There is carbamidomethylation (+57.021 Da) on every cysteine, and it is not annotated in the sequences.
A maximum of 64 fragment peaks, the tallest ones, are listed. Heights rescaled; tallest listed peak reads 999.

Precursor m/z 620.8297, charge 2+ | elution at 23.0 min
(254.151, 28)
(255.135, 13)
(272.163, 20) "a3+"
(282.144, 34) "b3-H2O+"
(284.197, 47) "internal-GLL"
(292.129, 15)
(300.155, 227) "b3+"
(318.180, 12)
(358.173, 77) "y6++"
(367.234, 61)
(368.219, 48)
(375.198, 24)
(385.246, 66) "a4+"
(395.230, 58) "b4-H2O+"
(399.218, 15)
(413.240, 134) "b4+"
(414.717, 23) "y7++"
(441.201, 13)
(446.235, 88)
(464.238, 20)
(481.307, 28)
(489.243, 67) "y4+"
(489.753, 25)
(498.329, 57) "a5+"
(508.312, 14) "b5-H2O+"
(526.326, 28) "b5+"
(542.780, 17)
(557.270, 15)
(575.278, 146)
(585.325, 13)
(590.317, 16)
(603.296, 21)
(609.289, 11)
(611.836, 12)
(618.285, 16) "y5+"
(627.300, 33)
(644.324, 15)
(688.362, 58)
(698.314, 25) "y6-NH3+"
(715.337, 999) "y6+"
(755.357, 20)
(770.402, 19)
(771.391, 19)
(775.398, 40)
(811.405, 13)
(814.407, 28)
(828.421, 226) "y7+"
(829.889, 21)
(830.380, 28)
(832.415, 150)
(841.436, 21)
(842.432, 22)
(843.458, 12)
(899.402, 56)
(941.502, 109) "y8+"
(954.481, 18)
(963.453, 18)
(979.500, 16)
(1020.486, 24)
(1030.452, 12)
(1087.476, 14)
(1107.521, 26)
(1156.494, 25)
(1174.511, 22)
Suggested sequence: EGLLLPEGQER
Match confidence: 0.99
Also possible: -
Chemical formula: C53H89N15O19; Calculated monoisotopic mass: 1239.6459 Da; Error: -0.9 ppm; Share of listed intensity explained: 62%; Bond coverage: 5 of 10; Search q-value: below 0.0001; From protein: Polyketide synthase type I (MXAN_4526, Q1D3S9); Protein's organism: Myxococcus xanthus; Order taken from the database: E1-L3, G8-R11
Probable second peptide in the scan: KMGFYQSGMGSLEAEAR (3+, m/z 621.29): y3+ 375.198, y4+ 446.235, y5+ 575.278, b5+ 627.300, y6+ 688.362, b6+ 755.357, y7+ 775.398, y8+ 832.415, y9+ 963.453, y10+ 1020.486, b9+ 1030.452, b10+ 1087.476

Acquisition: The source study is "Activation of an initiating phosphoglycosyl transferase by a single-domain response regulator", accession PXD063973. The sample was sourced from Myxococcus xanthus DK 1622. Protease for the digest: trypsin. Spectra were acquired by HCD fragmentation; the instrument was Orbitrap Exploris 480.